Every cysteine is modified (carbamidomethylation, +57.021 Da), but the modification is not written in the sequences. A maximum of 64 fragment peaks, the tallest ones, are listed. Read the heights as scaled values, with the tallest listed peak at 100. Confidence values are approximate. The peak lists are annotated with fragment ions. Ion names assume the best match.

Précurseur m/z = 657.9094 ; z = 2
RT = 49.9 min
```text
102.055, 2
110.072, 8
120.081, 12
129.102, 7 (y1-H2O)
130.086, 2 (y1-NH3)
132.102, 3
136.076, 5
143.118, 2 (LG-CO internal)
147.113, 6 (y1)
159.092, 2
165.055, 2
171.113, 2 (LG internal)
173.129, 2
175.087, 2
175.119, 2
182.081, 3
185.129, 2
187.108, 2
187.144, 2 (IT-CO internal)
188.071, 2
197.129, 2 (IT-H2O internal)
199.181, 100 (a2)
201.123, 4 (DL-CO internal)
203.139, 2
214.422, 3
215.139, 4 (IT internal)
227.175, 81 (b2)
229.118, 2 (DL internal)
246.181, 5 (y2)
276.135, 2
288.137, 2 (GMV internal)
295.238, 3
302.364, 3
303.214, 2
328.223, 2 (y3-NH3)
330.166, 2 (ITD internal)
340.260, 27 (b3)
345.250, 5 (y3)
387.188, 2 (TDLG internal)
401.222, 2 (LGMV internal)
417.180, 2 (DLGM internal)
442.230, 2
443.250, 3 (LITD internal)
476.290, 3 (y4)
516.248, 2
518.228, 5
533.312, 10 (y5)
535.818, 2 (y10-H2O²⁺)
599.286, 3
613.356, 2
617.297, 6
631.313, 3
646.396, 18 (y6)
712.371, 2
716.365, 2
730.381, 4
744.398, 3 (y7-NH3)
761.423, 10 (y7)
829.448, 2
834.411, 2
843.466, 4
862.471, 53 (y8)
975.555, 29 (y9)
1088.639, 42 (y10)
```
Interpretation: LILITDLGMVVK (secure, 99%)
Mods: none; Chemical formula: C61H111N13O16S; Calculated mass: 1313.7992 Da; Share of listed intensity explained: 82%; Bond coverage: 10 of 11; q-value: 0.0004; Observed mass: 1313.804 Da

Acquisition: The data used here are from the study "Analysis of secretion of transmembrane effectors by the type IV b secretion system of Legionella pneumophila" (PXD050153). This one is from Legionella pneumophila. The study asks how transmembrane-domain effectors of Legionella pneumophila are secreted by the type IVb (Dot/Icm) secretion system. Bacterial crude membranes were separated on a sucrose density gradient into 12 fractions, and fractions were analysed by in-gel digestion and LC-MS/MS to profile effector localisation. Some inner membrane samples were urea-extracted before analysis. Cleavage enzyme: trypsin. MS/MS on Q Exactive, fragmentation by HCD.